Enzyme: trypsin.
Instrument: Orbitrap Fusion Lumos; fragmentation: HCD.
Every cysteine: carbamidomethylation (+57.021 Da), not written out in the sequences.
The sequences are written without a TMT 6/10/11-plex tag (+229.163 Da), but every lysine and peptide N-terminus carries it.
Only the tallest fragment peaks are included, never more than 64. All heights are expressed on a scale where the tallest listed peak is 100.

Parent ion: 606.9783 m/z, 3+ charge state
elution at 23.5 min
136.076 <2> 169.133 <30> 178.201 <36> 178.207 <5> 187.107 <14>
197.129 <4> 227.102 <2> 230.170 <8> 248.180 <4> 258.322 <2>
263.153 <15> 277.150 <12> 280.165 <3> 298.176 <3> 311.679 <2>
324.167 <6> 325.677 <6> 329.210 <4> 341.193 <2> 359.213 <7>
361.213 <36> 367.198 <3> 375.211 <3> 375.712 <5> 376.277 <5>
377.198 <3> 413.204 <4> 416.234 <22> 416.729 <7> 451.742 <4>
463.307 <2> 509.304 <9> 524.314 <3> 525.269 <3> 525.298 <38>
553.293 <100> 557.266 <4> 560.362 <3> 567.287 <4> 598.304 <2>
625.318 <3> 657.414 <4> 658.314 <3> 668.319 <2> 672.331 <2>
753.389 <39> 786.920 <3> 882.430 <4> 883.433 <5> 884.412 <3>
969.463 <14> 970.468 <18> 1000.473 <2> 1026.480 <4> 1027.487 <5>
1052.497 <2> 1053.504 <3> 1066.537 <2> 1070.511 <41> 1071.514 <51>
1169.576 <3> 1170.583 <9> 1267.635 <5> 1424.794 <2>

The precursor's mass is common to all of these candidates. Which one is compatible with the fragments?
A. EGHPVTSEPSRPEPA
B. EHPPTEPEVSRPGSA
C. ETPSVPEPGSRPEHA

Best fit: A

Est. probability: 0.99
Assigned peaks: y_2+ (187.107), y_4+ (413.204), y_7+ (753.389), y_7++ (377.198), y_8+ (882.430), y_9+ (969.463), y_10+ (1070.511), y_11+ (1169.576), b_1+ (359.213), b_2+ (416.234), b_3+ (553.293), b_3++ (277.150), b_4++ (325.677), b_5++ (375.211), b_8+ (1066.537), y_10-H2O+ (1052.497), b_6-H2O++ (416.729), a_3+ (525.298), internal-PV-CO (169.133), internal-PV (197.129), internal-EP (227.102), internal-PVT-H2O (280.165), internal-PVT (298.176), internal-PSR (341.193), internal-PSRPE (567.287), intact tag (230.170), y_9+ isotope (970.468), y_10-H2O+ isotope (1053.504), y_10+ isotope (1071.514)